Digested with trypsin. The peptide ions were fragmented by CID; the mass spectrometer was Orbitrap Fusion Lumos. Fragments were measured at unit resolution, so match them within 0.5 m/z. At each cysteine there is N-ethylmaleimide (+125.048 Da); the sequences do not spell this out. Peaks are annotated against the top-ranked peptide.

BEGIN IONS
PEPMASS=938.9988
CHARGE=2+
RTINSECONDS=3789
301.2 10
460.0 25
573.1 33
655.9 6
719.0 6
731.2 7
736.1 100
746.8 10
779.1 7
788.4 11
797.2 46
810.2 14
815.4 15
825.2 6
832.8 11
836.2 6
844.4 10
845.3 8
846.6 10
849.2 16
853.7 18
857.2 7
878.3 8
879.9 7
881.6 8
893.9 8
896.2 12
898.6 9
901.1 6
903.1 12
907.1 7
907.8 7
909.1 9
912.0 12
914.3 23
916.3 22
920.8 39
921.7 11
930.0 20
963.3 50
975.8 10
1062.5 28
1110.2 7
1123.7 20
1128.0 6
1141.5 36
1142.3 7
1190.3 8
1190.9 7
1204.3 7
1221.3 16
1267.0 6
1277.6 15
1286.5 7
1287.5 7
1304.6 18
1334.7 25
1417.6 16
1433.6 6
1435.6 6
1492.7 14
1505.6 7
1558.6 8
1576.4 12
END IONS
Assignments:
| m/z | ion |
|---|---|
| 460.0 | y(4) |
| 573.1 | y(5) |
| 736.1 | y(6) |
| 746.8 | y(14)^2+ |
| 788.4 | y(15)-H2O^2+ |
| 797.2 | y(15)^2+ or b(9)-H2O |
| 815.4 | b(9) |
| 849.2 | y(7) |
| 853.7 | y(16)^2+ |
| 896.2 | b(10)-H2O |
| 914.3 | b(10) |
| 930.0 | parent-H2O^2+ |
| 963.3 | y(8) |
| 1062.5 | y(9) |
| 1141.5 | b(12) |
| 1142.3 | b(12) isotope |
| 1190.3 | y(10) |
| 1277.6 | y(11) |
| 1286.5 | b(13)-H2O |
| 1304.6 | b(13) |
| 1334.7 | y(12) |
| 1417.6 | b(14) |
| 1435.6 | y(13) |
| 1492.7 | y(14) |
Sequences that fit:
#1 VAITGTGSQVNIYLNNGR [0.99]
PTMs: none
Calculated monoisotopic mass: 1875.9803 Da
Error: +1.5 ppm
Share of listed intensity explained: 59%
Bond coverage: 12 of 17
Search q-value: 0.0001
Measured neutral mass: 1875.983 Da